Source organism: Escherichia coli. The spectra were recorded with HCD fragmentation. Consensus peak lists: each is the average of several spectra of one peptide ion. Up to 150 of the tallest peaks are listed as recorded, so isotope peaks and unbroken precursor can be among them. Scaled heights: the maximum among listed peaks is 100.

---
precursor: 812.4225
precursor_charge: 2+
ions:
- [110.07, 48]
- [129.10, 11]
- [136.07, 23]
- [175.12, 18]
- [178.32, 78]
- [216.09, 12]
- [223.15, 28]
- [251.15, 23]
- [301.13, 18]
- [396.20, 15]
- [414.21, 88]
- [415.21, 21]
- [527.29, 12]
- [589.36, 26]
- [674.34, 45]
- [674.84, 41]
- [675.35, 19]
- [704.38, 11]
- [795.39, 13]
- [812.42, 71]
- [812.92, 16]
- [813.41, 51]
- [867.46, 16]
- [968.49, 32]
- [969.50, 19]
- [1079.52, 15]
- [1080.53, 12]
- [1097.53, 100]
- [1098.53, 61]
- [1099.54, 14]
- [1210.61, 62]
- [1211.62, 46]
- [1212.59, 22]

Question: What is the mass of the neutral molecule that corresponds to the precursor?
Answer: Result 1622.830 Da; calc: (m/z − 1.00728) × 2.

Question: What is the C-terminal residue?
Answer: R, that is, arginine.

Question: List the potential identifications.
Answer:
- IYHIETYDVTTIR (confidence 99%)

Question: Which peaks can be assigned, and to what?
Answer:
| m/z | ion |
|---|---|
| 1097.53 | y9 |
| 414.21 | b3 |
| 812.42 | precursor^2 |
| 1210.61 | y10 |
| 1098.53 | y9 iso1 |
| 110.07 | imm H |
| 1211.62 | y10 iso1 |
| 674.34 | y11^2 |
| 674.84 | y11^2 iso1 |
| 968.49 | y8 |
| 223.15 | int. HI-CO |
| 589.36 | y5 |
| 251.15 | int. HI |
| 136.07 | imm Y |
| 415.21 | b3 iso1 |
| 675.35 | y11^2 iso2 |
| 969.50 | y8 iso1 |
| 175.12 | y1 |
| 301.13 | int. YH |
| 867.46 | y7 |
| 812.92 | precursor^2 iso1 |
| 396.20 | b3-H2O |
| 1079.52 | y9-H2O |
| 1099.54 | y9 iso2 |
| 527.29 | b4 |
| 1080.53 | y9-H2O iso1 |
| 704.38 | y6 |

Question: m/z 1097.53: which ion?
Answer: The annotation at m/z 1097.53 is y9, which stands for the last 9 residues (ETYDVTTIR), charge 1+.

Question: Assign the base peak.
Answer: m/z 1097.53, ion y9, the last 9 residues (ETYDVTTIR), charge 1+.

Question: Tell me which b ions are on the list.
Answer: b3 and b4.

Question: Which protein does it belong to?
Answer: Asparagine synthetase B [glutamine-hydrolyzing] (asnB, P22106), residues 313 to 325.